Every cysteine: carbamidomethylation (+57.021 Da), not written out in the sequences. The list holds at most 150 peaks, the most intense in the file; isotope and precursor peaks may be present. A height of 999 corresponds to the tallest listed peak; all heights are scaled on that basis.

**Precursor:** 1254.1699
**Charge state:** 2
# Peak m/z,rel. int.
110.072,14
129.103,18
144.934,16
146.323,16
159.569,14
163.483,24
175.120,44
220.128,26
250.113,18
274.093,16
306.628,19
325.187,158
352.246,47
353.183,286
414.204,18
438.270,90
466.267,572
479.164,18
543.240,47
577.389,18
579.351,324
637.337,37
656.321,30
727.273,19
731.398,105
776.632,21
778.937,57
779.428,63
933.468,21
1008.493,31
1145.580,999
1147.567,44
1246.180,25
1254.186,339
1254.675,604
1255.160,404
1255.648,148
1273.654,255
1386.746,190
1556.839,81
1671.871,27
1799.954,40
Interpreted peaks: 175.120 -> y1, 731.398 -> y7, 1145.580 -> y10, 1273.654 -> y11, 637.337 -> y11^2, 1386.746 -> y12, 1556.839 -> y14, 778.937 -> y14^2, 1671.871 -> y15, 1799.954 -> y16, 353.183 -> b4, 466.267 -> b5, 579.351 -> b6, 1008.493 -> b10, 933.468 -> b9-H2O, 325.187 -> a4, 438.270 -> a5
Assignment: [-17.0265]-QGALLLEQDGIIKPWMGGEISLR
Conf.: high
PTMs: cyclisation to pyroglutamate on the N-terminus
Calculated mass: 2506.3254 Da
Error: -0.1 ppm
Intensity explained: 62%
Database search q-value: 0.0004
Taxon: Escherichia coli
Precursor neutral mass: 2506.325 Da
Order not shown by the fragments: Q1-L4, P14-M16, G17-L22

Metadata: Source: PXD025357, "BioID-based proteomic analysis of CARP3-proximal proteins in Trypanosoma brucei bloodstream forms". The sample under study is from Trypanosoma brucei. Sample details: material: cells; time: bloodstream form. Digestion protease: trypsin. Acquired on Q Exactive. Processing: isotope clusters collapsed and converted to charge 1; other peaks left as measured.